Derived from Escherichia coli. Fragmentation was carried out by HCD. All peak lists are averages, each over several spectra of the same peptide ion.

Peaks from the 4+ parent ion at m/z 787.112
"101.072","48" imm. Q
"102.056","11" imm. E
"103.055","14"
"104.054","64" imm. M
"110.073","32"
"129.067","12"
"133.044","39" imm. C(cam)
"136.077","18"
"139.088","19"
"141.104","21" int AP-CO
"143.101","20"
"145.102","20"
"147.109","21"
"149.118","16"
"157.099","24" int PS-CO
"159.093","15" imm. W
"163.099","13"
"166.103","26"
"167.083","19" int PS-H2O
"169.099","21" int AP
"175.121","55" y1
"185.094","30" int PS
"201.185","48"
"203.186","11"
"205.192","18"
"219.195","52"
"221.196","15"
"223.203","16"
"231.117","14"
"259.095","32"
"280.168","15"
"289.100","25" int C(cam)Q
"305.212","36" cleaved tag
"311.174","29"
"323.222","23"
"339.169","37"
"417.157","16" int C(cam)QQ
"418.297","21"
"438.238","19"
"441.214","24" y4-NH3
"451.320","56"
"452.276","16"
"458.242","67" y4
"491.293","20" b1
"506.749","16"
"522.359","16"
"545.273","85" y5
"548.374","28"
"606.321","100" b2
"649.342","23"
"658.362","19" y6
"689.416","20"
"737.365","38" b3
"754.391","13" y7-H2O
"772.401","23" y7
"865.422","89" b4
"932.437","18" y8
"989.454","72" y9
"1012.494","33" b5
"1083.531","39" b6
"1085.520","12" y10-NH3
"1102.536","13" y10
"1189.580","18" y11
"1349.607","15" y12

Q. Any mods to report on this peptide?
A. Yes. Modification list: an iTRAQ 8-plex tag on the N-terminus, carbamidomethylation on C10, carbamidomethylation on C13 and carbamidomethylation on C17.

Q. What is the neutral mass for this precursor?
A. 3144.419 Da, i.e. (m/z − 1.00728) × 4.

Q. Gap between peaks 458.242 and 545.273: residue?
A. Difference 87.031, in line with serine (S) (residue mass 87.032).

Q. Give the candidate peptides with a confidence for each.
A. (itraq8)-WDMQFAPSIC(cam)QQC(cam)SIGC(cam)NISPGER
Confidence: 99%